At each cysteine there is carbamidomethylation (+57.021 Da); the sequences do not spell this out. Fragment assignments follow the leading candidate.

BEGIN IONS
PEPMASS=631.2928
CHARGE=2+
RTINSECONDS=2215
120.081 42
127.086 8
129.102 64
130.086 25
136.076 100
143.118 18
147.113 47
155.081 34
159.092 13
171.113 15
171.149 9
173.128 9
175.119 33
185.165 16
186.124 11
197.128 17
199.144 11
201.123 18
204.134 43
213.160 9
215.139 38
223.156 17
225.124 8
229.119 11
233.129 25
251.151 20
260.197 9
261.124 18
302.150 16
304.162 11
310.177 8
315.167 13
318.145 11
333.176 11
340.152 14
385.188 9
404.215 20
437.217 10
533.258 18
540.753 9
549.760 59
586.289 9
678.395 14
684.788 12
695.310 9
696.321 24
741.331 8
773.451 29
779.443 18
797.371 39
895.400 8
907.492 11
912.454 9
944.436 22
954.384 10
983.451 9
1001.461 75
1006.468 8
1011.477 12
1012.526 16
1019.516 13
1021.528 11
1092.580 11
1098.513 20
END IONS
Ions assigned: Imm-F (120.08); int(PG-28) (127.09); y1-18 (129.10); y1-17 (130.09); Imm-Y (136.08); y1 (147.11); int(PG) (155.08); y2-18 (186.12); y2 (204.13); a2 (233.13); b2 (261.12); int(PGF) (302.15); y3-18 (315.17); b3 (318.15); y3 (333.18); y6-17^2 (340.15); y4 (404.22); y5 (533.26); y10-18^2 (540.75); y10^2 (549.76); int(PGFTYE) (695.31); y6 (696.32); y7 (797.37); y8 (944.44); y9-18 (983.45); y9 (1001.46); y10 (1098.51)
Proposed peptide: YPGFTYEAEGK
Probability correct: 0.99
PTMs: none
Calculated monoisotopic mass: 1260.5663 Da
Precursor error: +3.8 ppm
Bonds covered: 10 of 10
Precursor neutral mass: 1260.571 Da
Residues the ladder does not order: none

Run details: Conditions of this sample: organism: Meandrina meandrites; material: coral nubbin (tissue with skeleton). Digestion of the proteins employed trypsin. Instrument used: Orbitrap Fusion Lumos.